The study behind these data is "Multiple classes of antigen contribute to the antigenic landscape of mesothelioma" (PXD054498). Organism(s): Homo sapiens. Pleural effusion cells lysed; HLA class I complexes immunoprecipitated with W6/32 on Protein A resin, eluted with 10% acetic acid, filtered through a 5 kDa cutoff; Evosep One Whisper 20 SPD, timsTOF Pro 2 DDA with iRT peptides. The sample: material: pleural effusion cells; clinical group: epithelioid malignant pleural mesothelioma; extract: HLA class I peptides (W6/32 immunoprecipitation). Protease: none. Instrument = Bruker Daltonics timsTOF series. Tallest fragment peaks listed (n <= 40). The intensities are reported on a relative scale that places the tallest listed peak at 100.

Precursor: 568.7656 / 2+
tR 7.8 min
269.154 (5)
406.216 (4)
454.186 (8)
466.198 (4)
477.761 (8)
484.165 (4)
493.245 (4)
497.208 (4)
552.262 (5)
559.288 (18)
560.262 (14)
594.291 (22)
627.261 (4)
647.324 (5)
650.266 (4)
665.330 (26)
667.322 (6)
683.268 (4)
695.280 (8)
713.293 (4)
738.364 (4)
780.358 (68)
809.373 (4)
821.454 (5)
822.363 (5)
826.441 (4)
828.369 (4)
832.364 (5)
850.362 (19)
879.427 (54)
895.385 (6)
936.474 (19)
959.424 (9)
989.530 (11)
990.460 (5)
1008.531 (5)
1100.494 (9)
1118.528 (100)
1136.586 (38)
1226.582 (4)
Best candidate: QEVDATSHHL (prob. 99%)
Elemental formula: C47H73N15O18; Calculated mass: 1135.5258 Da; Intensity explained: 45%; Bond coverage: 7 of 9; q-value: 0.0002; Protein's organism: Homo sapiens; Order not fixed by the main ion series: Q1-E2, H9-L10
Identified fragments: 269.154 -> y2, 406.216 -> y3, 454.186 -> b4-H2O, 493.245 -> y4, 560.262 -> p-NH3++, 594.291 -> y5, 627.261 -> b6-NH3, 647.324 -> y6-H2O, 665.330 -> y6, 713.293 -> b7-H2O, 780.358 -> y7, 850.362 -> b8-H2O, 879.427 -> y8, 990.460 -> y9-H2O